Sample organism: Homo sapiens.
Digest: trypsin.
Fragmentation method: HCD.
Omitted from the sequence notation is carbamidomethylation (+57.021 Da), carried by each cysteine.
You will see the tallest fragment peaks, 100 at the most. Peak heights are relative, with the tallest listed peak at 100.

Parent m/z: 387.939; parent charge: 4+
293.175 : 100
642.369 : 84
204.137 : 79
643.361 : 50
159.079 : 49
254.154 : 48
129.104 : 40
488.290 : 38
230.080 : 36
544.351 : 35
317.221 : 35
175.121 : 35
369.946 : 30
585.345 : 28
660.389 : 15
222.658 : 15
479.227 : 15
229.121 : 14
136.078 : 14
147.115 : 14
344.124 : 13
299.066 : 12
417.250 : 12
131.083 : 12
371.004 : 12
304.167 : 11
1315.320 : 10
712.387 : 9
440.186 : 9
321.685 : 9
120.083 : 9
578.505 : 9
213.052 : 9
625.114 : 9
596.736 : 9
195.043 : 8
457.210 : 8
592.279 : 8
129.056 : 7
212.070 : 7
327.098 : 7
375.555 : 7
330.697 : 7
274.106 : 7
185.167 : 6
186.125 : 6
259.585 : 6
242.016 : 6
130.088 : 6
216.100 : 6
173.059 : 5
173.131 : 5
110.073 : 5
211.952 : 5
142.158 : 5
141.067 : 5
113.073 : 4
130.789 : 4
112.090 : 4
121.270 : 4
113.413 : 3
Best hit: (carb)-MGSGVERM(ox)GPAIER
Confidence in the match: about even, 45%
Other contenders: (carb)-M(ox)GSGVERMGPAIER (about even, 45%)
Same sequence; the site is what is uncertain.
Species: Homo sapiens
Neutral mass: 1547.727 Da
Fragment ions, taking the likeliest candidate: imm R-NH3 112.090 | y1 175.121 | y5 2+ 293.175 | y2 304.167 | y6 2+ 321.685 | y3 417.250 | y4 488.290 | y5 585.345 | y6 642.369